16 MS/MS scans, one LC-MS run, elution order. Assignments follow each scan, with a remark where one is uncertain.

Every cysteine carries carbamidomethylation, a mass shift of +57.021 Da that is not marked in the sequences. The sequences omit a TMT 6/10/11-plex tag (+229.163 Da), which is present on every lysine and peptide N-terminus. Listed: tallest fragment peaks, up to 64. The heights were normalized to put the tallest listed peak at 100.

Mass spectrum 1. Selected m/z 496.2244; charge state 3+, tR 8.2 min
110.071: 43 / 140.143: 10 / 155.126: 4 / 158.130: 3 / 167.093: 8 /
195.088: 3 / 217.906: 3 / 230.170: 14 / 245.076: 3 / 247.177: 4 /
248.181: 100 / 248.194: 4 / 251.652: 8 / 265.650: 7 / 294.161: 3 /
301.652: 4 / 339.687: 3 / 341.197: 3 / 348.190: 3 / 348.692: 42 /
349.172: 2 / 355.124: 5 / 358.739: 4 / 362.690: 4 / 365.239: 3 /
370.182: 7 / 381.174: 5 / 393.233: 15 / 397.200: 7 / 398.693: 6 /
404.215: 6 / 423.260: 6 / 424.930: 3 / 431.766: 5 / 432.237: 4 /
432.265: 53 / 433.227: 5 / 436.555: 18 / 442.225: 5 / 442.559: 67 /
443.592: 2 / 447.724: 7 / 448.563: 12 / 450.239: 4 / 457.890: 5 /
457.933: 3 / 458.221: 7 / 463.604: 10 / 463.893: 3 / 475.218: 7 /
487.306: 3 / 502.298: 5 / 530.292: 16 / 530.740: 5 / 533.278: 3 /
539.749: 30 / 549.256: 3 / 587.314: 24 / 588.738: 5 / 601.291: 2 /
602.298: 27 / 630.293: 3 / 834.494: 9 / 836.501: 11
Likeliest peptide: no reliable match

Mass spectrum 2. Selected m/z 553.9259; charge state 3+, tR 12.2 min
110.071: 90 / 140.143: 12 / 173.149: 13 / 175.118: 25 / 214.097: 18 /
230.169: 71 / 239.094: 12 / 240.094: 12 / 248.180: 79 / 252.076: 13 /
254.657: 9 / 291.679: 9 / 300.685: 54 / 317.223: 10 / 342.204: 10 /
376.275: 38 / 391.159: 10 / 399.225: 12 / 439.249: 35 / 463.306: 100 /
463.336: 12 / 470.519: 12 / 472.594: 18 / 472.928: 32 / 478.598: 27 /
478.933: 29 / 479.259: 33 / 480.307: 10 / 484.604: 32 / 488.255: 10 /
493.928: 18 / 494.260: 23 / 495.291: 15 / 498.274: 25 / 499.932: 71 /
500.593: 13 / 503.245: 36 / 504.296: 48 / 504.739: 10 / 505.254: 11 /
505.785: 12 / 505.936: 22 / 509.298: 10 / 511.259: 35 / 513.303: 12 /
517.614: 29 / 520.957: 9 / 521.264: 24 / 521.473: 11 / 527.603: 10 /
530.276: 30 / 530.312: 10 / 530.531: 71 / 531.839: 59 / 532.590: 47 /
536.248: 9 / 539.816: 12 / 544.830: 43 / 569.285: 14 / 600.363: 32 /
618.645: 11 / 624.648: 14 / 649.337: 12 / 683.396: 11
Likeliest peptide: GM(ox)S(ph)PTNM(ox)HSK
Est. probability: 0.85
Peak annotations: 110.071 [immonium H]; 230.169 [whole tag]; 291.679 [y3-H2O++]; 300.685 [y3++]; 376.275 [y1]; 463.306 [y2]; 498.274 [y7-CH4SO++]; 503.245 [b3-H3PO4]; 521.264 [prec-H3PO4+++]; 530.276 [y7++]; 532.590 [prec-CH4SO+++]; 600.363 [y3]; 683.396 [y4-CH4SO]

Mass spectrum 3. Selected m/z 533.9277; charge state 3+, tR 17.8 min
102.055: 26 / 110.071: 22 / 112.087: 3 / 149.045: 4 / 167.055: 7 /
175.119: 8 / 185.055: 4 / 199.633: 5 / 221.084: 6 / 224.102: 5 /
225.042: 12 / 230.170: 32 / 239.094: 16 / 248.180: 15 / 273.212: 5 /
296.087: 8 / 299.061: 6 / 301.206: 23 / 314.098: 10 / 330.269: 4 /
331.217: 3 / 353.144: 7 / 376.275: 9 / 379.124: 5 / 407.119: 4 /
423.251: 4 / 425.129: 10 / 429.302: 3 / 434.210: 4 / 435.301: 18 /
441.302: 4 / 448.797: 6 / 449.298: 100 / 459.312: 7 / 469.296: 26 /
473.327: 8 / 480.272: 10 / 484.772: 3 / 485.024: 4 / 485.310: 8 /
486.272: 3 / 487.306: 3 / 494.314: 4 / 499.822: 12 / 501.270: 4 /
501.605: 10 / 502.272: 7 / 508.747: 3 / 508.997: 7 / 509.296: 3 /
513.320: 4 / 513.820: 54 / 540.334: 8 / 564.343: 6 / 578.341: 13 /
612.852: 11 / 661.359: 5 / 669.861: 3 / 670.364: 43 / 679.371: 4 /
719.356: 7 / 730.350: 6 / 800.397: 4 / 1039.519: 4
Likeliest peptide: none found

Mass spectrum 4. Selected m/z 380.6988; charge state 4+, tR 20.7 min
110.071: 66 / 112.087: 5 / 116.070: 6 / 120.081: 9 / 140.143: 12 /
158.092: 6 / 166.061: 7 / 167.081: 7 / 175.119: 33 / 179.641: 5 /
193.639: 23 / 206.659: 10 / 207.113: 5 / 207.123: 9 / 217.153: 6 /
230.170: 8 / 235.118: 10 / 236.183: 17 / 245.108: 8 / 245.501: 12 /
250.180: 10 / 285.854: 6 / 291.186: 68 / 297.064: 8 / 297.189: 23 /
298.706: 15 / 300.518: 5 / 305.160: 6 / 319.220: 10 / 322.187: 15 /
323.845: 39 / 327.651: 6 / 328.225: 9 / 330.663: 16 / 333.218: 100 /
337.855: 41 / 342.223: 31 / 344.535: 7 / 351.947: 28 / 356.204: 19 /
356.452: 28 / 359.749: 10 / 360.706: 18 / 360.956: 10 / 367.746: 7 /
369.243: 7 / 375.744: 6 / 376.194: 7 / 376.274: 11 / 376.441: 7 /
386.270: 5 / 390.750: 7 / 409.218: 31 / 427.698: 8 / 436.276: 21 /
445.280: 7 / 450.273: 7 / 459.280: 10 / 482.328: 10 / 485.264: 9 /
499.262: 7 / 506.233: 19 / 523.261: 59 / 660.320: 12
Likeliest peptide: RIPS(ph)PHNSFR
Est. probability: 0.99
Peak annotations: 110.071 [immonium H]; 112.087 [immonium R-NH3]; 120.081 [immonium F]; 158.092 [y1-NH3]; 175.119 [y1]; 193.639 [b1++]; 207.123 [int. PH-CO]; 230.170 [whole tag]; 235.118 [int. PH]; 250.180 [b2++]; 298.706 [b3++]; 305.160 [y2-NH3]; 322.187 [y2]; 330.663 [y5++]; 333.218 [b4-H3PO4++]; 356.204 [prec-H3PO4++++]; 356.452 [prec-H3PO4++++ M+1]; 376.194 [prec-H2O++++]; 376.441 [prec-NH3++++]; 386.270 [b1]; 409.218 [y3]; 450.273 [b6-H3PO4++]; 482.328 [b2-NH3]; 499.262 [b6++]; 506.233 [y4-NH3]; 523.261 [y4]; 660.320 [y5]

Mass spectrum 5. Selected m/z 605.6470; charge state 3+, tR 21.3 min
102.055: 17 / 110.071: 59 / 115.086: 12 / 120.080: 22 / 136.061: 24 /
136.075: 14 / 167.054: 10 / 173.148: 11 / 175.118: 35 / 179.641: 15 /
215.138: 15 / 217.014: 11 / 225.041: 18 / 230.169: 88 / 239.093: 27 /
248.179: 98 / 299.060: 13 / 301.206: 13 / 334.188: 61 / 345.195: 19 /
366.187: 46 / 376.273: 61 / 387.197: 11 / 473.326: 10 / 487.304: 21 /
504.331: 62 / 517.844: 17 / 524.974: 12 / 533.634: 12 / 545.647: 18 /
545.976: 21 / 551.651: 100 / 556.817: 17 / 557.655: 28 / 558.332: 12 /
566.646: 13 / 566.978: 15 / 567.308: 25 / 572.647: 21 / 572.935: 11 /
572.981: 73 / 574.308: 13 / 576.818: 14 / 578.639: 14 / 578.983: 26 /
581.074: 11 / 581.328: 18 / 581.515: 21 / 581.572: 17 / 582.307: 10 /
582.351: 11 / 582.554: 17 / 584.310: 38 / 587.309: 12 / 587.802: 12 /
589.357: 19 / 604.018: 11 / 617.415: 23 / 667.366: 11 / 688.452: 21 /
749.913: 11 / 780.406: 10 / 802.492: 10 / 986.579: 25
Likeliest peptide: RM(ox)ES(ph)PSNALQK
Est. probability: 0.85
Peak annotations: 102.055 [immonium E]; 230.169 [whole tag]; 366.187 [b4-H3PO4++]; 376.273 [y1]; 487.304 [y2-NH3]; 504.331 [y2]; 572.981 [prec-H3PO4+++]; 584.310 [prec-CH4SO+++]; 617.415 [y3]; 688.452 [y4]; 802.492 [y5]; 986.579 [y7]

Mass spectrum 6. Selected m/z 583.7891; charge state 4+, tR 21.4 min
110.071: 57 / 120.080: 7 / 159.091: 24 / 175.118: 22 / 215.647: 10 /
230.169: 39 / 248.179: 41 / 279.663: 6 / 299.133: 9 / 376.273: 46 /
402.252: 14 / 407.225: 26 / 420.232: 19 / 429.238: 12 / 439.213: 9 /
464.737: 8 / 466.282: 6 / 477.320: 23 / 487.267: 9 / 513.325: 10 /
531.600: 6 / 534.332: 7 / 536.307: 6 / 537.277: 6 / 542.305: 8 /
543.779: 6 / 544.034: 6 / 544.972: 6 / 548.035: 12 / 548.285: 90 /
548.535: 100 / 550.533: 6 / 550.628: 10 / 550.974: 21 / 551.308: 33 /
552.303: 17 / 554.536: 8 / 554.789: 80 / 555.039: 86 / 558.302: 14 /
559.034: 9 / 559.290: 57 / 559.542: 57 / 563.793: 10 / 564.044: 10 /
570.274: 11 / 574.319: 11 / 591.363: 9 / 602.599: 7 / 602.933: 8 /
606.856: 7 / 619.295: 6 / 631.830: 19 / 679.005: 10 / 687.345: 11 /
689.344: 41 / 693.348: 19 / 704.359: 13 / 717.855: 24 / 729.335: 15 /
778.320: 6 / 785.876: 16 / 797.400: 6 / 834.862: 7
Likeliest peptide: TKNETDDDGWTT(ph)VRR
Est. probability: 0.80
Competing matches: TKNETDDDGWT(ph)TVRR (0.15)
These differ only in where the modification sits.
Peak annotations under the best match: 159.091 [immonium W]; 175.118 [y1]; 215.647 [y3++]; 230.169 [whole tag]; 429.238 [y7-H3PO4++]; 466.282 [b4++]; 513.325 [y4-H3PO4]; 559.290 [prec-H3PO4++++]; 559.542 [prec-H3PO4++++ M+1]; 574.319 [b6++]; 631.830 [b7++]; 689.344 [b8++]; 717.855 [b9++]

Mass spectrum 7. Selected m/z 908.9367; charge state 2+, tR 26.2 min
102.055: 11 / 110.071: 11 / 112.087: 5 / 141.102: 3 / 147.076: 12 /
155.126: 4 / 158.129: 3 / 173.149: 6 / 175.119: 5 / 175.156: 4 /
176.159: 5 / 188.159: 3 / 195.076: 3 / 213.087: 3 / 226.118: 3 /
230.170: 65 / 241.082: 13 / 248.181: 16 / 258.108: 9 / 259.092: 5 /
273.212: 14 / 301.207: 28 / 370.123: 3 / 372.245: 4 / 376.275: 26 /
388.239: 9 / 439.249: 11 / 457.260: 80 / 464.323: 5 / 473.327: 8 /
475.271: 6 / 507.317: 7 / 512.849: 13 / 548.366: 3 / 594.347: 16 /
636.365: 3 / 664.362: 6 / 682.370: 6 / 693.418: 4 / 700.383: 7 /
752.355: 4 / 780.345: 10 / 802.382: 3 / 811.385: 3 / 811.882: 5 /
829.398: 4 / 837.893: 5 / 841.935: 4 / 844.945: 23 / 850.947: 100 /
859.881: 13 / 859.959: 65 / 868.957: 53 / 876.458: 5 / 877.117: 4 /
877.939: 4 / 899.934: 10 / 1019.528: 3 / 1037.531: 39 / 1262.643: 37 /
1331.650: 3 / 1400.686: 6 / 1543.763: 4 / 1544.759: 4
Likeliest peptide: ASS(ph)PQPSCVSMK
Est. probability: 0.99
Peak annotations: 226.118 [int. PQ]; 230.170 [whole tag]; 273.212 [a1]; 301.207 [b1]; 376.275 [y1]; 388.239 [b2]; 457.260 [b3-H3PO4]; 507.317 [y2]; 594.347 [y3]; 682.370 [b5-H3PO4]; 693.418 [y4]; 752.355 [a5]; 780.345 [b5]; 859.959 [prec-H3PO4++]; 899.934 [prec-H2O++]; 1019.528 [y7-H2O]; 1037.531 [y7]; 1262.643 [y9]

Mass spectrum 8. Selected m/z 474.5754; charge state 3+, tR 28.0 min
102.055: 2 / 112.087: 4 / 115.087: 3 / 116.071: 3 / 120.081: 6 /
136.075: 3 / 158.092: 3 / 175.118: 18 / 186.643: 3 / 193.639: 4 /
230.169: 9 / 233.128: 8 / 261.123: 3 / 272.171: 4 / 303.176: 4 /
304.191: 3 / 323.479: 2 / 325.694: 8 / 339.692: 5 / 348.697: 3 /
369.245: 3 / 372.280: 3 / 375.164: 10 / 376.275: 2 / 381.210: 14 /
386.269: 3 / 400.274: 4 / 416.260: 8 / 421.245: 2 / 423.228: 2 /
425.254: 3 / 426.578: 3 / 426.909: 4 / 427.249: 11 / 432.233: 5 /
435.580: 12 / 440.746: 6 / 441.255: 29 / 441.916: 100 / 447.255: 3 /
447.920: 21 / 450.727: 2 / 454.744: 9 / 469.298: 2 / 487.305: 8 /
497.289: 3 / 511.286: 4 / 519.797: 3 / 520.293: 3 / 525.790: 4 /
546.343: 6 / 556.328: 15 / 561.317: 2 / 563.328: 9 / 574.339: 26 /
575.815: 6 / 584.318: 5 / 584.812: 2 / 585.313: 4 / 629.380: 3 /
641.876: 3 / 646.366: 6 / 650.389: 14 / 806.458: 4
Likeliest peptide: RYET(ph)FLQR
Est. probability: 0.85
Peak annotations: 102.055 [immonium E]; 112.087 [immonium R-NH3]; 120.081 [immonium F]; 136.075 [immonium Y]; 158.092 [y1-NH3]; 175.118 [y1]; 193.639 [b1++]; 230.169 [whole tag]; 303.176 [y2]; 339.692 [b3++]; 381.210 [b4-H3PO4++]; 386.269 [b1]; 416.260 [y3]; 441.916 [prec-H3PO4+++]; 454.744 [b5-H3PO4++]; 511.286 [b6-H3PO4++]; 563.328 [y4]; 646.366 [y5-H3PO4]

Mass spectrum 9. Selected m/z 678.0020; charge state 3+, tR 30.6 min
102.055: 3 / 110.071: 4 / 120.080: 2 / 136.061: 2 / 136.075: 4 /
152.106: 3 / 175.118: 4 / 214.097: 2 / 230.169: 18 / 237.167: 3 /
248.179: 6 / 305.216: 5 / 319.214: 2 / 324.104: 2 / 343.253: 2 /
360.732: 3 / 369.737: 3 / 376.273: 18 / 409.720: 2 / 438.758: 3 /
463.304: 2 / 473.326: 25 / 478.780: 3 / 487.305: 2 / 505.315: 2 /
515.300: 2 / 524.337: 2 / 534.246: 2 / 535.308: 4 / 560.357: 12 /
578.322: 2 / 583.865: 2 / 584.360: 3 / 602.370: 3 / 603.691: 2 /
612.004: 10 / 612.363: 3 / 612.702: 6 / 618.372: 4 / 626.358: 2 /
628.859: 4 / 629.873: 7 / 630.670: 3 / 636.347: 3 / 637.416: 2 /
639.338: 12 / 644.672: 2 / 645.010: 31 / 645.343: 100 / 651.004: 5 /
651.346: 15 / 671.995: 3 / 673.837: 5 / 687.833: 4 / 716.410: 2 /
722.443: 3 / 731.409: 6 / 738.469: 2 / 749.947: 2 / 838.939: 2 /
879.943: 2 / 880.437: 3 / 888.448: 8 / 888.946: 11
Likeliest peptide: no peptide assigned

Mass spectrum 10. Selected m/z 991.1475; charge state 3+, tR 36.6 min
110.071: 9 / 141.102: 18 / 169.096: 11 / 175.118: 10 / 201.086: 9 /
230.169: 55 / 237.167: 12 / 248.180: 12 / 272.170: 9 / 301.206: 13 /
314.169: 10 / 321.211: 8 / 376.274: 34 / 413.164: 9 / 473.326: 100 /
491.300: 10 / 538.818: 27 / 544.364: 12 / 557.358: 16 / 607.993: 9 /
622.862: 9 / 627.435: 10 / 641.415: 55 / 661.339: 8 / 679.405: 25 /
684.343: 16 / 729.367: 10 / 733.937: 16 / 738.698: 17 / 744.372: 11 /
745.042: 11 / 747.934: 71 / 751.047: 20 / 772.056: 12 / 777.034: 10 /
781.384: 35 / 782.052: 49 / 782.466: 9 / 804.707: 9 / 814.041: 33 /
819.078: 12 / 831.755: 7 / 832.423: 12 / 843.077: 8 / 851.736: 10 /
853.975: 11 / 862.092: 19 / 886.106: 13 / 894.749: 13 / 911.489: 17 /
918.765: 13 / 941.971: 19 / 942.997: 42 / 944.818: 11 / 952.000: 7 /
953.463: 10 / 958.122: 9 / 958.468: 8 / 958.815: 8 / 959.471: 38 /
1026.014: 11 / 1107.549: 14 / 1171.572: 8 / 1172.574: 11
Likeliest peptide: STTEAKPALHPDDCS(ph)YQIEAIS
Est. probability: 0.65
Peak annotations: 110.071 [immonium H]; 230.169 [whole tag]; 491.300 [a3]; 538.818 [b6++]; 622.862 [b8++]; 679.405 [b9++]; 747.934 [b10++]; 853.975 [b12++]; 911.489 [b13++]; 1026.014 [b15-H3PO4++]; 1107.549 [b16-H3PO4++]; 1171.572 [b17-H3PO4++]

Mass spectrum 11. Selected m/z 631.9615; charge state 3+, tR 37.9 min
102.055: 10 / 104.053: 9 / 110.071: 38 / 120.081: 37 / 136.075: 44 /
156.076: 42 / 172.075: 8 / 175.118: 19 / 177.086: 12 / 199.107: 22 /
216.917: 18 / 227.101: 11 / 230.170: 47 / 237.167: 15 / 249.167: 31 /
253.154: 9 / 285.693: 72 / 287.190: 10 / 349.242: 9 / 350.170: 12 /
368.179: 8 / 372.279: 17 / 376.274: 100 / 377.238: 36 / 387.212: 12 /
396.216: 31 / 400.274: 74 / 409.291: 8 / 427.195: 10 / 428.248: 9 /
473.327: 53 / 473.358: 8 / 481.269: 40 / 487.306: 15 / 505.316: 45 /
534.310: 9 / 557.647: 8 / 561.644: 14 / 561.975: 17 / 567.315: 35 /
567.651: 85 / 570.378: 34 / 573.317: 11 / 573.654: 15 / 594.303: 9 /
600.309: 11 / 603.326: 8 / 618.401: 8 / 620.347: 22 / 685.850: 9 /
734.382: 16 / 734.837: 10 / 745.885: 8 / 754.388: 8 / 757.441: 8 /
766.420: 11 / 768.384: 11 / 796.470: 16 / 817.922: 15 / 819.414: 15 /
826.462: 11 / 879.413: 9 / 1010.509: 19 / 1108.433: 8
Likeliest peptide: FPES(ph)FNENDEK
Est. probability: 0.95
Peak annotations: 102.055 [immonium E]; 120.081 [immonium F]; 230.170 [whole tag]; 349.242 [a1]; 376.274 [y1]; 377.238 [b1]; 487.306 [y2-H2O]; 505.316 [y2]; 603.326 [b3]; 620.347 [y3]; 734.382 [y4]; 819.414 [b5-H3PO4]

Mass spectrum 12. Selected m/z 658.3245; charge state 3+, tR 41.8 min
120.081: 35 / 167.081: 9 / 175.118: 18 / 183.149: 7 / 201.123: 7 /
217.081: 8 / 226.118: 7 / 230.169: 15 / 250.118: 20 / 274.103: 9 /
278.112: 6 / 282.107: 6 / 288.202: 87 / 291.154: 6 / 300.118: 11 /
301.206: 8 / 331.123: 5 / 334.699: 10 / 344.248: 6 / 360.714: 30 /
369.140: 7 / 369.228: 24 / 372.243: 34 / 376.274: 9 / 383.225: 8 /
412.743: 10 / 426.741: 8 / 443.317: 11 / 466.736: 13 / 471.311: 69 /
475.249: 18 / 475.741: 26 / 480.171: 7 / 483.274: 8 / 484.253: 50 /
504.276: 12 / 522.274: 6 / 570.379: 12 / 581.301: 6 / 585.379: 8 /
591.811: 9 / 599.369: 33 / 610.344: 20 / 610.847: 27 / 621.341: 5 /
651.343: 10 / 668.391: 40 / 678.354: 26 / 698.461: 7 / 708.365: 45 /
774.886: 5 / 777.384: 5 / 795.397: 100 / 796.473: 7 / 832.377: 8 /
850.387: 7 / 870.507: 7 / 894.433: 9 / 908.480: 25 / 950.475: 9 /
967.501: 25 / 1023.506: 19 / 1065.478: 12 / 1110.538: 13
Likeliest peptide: AAVQS(ph)PSDISGFTDLR
Est. probability: 0.99
Peak annotations: 120.081 [immonium F]; 175.118 [y1]; 201.123 [int. IS]; 217.081 [int. TD]; 230.169 [whole tag]; 282.107 [int. PSD-H2O]; 288.202 [y2]; 300.118 [int. PSD]; 301.206 [b1]; 344.248 [a2]; 372.243 [b2]; 443.317 [a3]; 471.311 [b3]; 504.276 [y4]; 599.369 [b4]; 651.343 [y5]; 668.391 [b5-H3PO4]; 708.365 [y6]; 777.384 [y7-H2O]; 795.397 [y7]; 908.480 [y8]; 967.501 [b8-H3PO4]; 1023.506 [y9]; 1065.478 [b8]; 1110.538 [y10]

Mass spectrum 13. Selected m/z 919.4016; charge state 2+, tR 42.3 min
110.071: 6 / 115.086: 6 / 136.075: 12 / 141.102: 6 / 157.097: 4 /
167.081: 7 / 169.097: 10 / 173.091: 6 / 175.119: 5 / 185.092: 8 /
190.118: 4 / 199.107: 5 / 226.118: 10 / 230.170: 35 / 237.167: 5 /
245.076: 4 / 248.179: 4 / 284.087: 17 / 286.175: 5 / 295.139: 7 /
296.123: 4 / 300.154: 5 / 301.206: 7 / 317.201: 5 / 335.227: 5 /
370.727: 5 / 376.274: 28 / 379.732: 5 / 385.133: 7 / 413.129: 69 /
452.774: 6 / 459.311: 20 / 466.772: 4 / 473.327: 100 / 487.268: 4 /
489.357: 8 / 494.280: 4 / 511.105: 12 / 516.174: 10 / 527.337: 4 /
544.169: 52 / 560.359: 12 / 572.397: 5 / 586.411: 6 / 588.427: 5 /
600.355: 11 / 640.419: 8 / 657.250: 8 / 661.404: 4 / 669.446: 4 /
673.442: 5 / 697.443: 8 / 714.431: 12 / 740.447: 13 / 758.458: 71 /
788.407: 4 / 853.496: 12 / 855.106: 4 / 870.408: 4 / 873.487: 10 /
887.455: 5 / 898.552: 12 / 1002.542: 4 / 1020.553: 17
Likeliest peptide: none found

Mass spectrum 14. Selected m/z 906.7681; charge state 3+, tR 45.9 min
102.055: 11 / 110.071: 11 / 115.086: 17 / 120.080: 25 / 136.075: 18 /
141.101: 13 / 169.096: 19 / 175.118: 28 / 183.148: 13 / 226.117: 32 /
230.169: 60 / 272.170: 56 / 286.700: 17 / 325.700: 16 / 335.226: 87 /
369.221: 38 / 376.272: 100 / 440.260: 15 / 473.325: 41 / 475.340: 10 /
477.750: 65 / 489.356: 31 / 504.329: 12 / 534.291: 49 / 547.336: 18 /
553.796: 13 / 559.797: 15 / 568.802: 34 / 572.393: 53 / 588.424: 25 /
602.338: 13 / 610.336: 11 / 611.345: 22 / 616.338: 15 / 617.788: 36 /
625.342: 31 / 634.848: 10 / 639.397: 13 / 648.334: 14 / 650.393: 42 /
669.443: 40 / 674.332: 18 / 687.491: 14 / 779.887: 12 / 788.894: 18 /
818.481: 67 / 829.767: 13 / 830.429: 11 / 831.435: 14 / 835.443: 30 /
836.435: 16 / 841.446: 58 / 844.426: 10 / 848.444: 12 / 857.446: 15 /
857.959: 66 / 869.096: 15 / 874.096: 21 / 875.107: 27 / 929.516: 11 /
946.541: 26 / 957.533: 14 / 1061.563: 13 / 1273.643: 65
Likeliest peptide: DRPWS(ph)TIS(ph)IPDDQPAPLAPPR
Est. probability: 0.65
Competing matches: DRPWST(ph)IS(ph)IPDDQPAPLAPPR (0.35)
These differ only in where the modification sits.
Peak annotations under the best match: 175.118 [y1]; 230.169 [whole tag]; 272.170 [y2]; 325.700 [y6++]; 369.221 [y3]; 440.260 [y4]; 477.750 [b6-H3PO4++]; 534.291 [b7-H3PO4++]; 617.788 [b8-H3PO4++]; 650.393 [y6]; 674.332 [b9-H3PO4++]; 818.481 [y8]; 835.443 [y16-H3PO4++]; 874.096 [prec-H3PO4+++]; 929.516 [y9-NH3]; 946.541 [y9]; 1061.563 [y10]; 1273.643 [y12]

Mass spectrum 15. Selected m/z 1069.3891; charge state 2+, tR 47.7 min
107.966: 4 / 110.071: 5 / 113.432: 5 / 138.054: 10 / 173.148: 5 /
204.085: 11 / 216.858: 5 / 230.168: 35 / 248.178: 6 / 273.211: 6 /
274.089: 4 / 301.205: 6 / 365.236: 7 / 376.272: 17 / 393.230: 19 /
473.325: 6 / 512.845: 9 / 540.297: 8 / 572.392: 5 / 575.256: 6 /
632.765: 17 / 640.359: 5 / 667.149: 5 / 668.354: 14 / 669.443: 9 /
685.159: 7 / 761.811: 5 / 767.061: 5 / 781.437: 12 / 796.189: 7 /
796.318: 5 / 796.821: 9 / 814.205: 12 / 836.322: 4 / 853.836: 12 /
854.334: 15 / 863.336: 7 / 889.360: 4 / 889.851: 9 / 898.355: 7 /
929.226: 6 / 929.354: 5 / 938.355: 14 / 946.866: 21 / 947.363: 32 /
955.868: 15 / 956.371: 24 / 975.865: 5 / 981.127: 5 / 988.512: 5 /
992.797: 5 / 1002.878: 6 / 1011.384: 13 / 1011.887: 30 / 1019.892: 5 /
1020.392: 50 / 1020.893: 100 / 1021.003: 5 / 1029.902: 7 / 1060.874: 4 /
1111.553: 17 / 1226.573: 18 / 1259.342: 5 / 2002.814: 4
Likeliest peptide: not identified

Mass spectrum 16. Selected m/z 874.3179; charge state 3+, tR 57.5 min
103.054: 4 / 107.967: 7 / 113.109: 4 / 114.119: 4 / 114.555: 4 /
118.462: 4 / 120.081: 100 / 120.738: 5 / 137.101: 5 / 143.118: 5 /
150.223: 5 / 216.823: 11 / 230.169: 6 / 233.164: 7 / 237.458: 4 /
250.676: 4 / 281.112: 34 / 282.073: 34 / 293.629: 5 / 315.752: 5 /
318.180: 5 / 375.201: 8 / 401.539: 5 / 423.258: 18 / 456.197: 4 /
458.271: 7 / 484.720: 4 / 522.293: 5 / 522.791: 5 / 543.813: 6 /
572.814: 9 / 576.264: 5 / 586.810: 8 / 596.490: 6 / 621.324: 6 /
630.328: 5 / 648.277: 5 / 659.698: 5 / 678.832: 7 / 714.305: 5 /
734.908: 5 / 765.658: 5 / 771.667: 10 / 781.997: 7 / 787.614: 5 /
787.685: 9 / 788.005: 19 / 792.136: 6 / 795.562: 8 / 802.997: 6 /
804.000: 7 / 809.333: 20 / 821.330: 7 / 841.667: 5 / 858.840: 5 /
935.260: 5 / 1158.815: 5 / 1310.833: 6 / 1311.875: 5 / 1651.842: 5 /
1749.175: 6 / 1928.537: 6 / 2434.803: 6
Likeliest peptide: not identified

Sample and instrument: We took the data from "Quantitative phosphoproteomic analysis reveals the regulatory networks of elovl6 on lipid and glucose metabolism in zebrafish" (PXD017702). Sample from Danio rerio. Sample details: material: liver; extract: IMAC phosphopeptide enrichment; tmt mix: wild type and elovl6 knockout livers. The digesting enzyme was trypsin. Fragmentation by HCD; spectra measured on Q Exactive Plus.